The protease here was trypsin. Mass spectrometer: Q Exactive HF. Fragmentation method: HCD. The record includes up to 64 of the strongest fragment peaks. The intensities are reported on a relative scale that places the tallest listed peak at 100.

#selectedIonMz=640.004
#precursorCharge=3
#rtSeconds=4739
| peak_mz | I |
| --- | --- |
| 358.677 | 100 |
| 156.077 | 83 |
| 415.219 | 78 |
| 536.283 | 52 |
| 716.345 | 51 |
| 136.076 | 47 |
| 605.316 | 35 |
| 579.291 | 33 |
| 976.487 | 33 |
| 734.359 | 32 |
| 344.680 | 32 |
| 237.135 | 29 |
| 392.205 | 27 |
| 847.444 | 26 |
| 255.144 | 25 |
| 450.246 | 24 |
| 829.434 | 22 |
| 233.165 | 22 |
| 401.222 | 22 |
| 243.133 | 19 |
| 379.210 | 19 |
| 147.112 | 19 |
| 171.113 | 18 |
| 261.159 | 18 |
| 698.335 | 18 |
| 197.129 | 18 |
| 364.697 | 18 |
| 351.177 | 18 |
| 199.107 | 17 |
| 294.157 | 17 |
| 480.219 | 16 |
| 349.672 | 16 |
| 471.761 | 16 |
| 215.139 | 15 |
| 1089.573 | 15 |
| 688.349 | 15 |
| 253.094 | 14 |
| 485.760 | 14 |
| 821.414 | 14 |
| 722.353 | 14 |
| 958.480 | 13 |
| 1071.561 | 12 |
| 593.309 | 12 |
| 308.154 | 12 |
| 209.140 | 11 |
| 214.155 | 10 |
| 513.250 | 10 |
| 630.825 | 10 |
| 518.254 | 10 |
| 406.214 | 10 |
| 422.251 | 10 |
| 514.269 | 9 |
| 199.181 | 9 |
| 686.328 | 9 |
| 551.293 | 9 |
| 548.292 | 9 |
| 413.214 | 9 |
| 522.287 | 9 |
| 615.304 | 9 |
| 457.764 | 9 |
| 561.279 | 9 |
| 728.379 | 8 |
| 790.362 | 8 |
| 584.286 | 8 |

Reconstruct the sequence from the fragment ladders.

Precursor record: m/z 640.004 | charge 3+ | neutral mass 1916.990 Da.

Here is the y series, read from the C-terminus and starting from water plus a proton (19.018):
y1 156.077: +137.059 = H
y2 255.144: +99.067 = V
y3 392.205: +137.061 = H
y? 548.292: +156.087 = a gap that could be R, or G + V
y? 605.316: +57.024 = G
y? 734.359: +129.043 = E
y? 847.444: +113.085 = L/I
y? 976.487: +129.043 = E
y? 1089.573: +113.086 = L/I
From the last y ion to the intact peptide (MH+): 828.42 = residues not identified by this step

b ions: N-terminus first, starting mass one proton (1.007):
b2 199.107: +198.100 = a gap that could be P + T
b? 480.219: +281.112 = residues not identified by this step
b? 579.291: +99.072 = V
b? 716.345: +137.054 = H
b? 829.434: +113.089 = L/I
b? 1071.561: +242.127 = a gap that could be E + L/I, or K + N

From these steps alone: [198.100][281.112]VHLLELEG[156.087]HVH. Each L may be isoleucine.

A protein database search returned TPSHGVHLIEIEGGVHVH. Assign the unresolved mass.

TP accounts for the 198.100 gap (calc. 198.100).
SHG accounts for the 281.112 gap (calc. 281.112).
GV accounts for the 156.087 gap (calc. 156.090).
The whole peptide comes to 1916.986 Da, against 1916.990 measured.

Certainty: 0.99
Fragment assignments: y1 at 156.077, y2 at 255.144, y3 at 392.205, y5 at 548.292, y6 at 605.316, y7 at 734.359, y8 at 847.444, y9 at 976.487, y10 at 1089.573, b2 at 199.107, b5 at 480.219, b6 at 579.291, b7 at 716.345, b7²⁺ at 358.677, b8 at 829.434, b8²⁺ at 415.219, b9²⁺ at 471.761, b10 at 1071.561, b10²⁺ at 536.283, y2-H2O at 237.135, y9-H2O at 958.480, b6-H2O at 561.279, b7-H2O at 698.335, b7-H2O²⁺ at 349.672, b8-H2O²⁺ at 406.214, a2 at 171.113, a6 at 551.293, a7 at 688.349, int(IE-CO) at 215.139, int(IE) at 243.133, int(HGV) at 294.157, int(GGVH) at 351.177, int(PSHGVH) at 615.304